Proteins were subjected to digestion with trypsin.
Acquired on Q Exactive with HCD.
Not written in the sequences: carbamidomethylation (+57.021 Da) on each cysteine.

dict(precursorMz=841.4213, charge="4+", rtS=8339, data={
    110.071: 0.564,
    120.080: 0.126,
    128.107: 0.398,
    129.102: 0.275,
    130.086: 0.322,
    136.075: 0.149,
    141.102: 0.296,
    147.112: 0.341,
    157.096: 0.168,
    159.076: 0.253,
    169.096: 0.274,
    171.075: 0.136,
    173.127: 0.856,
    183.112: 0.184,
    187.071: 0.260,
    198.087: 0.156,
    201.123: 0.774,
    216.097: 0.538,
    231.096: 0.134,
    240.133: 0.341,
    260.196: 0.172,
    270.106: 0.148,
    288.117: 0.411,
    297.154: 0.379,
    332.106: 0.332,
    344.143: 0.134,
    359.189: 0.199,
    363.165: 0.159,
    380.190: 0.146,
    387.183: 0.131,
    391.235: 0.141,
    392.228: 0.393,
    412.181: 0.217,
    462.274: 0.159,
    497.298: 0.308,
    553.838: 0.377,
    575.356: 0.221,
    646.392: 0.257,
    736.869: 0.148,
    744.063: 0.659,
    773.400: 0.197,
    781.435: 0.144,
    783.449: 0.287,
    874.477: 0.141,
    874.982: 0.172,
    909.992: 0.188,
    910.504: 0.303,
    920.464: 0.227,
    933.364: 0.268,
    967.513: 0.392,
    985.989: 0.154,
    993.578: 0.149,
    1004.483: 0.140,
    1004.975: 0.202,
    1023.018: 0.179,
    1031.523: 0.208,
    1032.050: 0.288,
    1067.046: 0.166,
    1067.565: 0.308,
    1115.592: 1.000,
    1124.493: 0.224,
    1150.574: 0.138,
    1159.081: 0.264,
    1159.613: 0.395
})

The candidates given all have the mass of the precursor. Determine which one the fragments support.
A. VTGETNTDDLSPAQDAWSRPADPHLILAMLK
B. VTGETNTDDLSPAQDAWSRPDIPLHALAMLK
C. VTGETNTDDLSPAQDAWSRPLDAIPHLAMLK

B
Ion matches (b and y): 15 for A, 21 for B and 17 for C.

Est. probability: 0.99
Fragment annotation: 110.071 is immonium H, 129.102 is y_1-H2O, 130.086 is y_1-NH3, 141.102 is int PA-CO, 147.112 is y_1, 159.076 is int TG, 169.096 is int PA, 173.127 is a_2, 183.112 is b_2-H2O, 187.071 is int GE, 198.087 is int TN-H2O, 201.123 is b_2, 216.097 is int TN, 231.096 is int ET, 240.133 is b_3-H2O, 260.196 is y_2, 270.106 is int TGE-H2O, 288.117 is int TGE, 297.154 is int PAQ, 332.106 is int TDD, 344.143 is int DDL, 359.189 is a_4, 387.183 is b_4, 391.235 is y_3, 392.228 is y_7++, 412.181 is int PAQD, 462.274 is y_4, 497.298 is y_9++, 553.838 is y_10++, 575.356 is y_5, 646.392 is y_6, 744.063 is y_20+++, 781.435 is y_14++, 783.449 is y_7, 874.477 is y_15++, 874.982 is y_15++ M+1, 909.992 is y_16++, 933.364 is b_9, 967.513 is y_17++, 993.578 is y_9, 1023.018 is y_18-NH3++, 1031.523 is y_18++, 1067.046 is y_19++, 1115.592 is y_20++, 1150.574 is y_21-NH3++, 1159.081 is y_21++